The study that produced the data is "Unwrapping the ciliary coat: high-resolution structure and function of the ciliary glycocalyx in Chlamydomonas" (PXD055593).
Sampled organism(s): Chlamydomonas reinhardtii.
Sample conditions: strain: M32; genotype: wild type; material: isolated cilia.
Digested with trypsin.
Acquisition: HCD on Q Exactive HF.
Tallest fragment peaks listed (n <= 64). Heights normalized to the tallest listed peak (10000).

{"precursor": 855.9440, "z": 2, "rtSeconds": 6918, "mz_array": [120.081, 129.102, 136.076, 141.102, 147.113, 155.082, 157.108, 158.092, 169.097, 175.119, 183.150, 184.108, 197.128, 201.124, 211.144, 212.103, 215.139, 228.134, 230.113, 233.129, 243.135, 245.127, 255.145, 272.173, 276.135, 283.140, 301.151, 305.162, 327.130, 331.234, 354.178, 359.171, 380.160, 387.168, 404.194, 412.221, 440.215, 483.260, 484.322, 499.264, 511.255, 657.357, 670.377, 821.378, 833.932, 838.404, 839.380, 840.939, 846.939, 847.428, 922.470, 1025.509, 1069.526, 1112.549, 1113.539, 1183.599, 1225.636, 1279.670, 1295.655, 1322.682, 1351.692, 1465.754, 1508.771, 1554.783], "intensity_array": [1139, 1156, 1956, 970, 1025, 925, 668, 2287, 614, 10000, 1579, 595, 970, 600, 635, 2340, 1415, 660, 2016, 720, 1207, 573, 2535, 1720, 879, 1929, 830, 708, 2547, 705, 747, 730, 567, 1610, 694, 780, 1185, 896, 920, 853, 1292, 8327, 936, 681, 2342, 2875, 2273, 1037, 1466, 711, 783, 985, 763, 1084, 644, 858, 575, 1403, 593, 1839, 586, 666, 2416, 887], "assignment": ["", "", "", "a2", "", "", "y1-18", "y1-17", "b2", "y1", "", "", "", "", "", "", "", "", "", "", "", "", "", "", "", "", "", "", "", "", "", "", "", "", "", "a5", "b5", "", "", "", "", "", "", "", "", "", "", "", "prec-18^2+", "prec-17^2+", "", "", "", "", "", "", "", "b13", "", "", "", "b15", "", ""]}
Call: PAGDVRDLAADVVADAR (about even)
Neutral mass: 1709.873 Da